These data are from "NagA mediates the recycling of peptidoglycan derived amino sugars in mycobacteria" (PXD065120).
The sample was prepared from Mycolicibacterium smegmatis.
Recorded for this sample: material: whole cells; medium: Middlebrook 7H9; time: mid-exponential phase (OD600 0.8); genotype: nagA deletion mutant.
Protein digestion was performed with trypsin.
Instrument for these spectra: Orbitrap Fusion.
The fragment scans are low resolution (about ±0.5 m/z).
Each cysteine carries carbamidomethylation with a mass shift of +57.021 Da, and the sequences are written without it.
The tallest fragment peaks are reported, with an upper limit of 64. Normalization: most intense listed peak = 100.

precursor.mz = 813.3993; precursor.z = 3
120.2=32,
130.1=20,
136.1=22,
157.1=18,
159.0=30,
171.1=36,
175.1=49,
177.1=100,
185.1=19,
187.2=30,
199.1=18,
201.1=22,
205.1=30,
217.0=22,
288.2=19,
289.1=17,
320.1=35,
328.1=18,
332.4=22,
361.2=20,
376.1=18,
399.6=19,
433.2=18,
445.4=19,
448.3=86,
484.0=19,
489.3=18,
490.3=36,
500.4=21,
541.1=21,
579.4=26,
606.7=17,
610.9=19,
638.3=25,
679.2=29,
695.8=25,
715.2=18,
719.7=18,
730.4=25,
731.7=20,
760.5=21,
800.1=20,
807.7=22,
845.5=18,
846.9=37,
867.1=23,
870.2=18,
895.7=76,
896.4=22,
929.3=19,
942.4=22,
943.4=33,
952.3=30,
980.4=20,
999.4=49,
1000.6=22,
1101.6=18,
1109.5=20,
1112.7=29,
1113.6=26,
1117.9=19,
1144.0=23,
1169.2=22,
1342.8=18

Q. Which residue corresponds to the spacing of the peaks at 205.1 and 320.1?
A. The two peaks differ by 115.0; this matches aspartate (D), residue mass 115.0.

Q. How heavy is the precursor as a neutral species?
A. It comes to 2437.176 Da, via (m/z − 1.00728) × 3.

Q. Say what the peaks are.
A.
- y7, 730.4
- y8 +D, 845.5
- y9 +P, 942.4
- y10 +G, 999.4
- y10 2+, 500.4
- y11 +L, 1112.7
- y13 +TE, 1342.8
- y13 3+, 448.3
- y16 2+ +LNY, 867.1
- y17 2+ +G, 895.7
- y18 2+ +I, 952.3
- y21 2+ +DSE, 1117.9
- b2 +GF, 205.1
- b3 +D, 320.1
- y1-NH3, 130.1
- b2-H2O, 187.2
- a2, 177.1
- p-H2O 3+, 807.7
- F immonium, 120.2
- Y immonium, 136.1
- y10 isotope, 1000.6
- y11 isotope, 1113.6

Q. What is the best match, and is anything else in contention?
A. GFDSEIGLNYTELGPDGGRAELK
Certainty: almost certain, 99%

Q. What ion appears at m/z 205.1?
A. The signal at m/z 205.1 corresponds to b2, namely the first 2 residues (GF), charge 1+.

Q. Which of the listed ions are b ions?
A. b2 and b3.

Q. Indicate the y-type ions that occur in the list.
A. y7, y8, y9, y10, y11, y13, y16, y17, y18 and y21.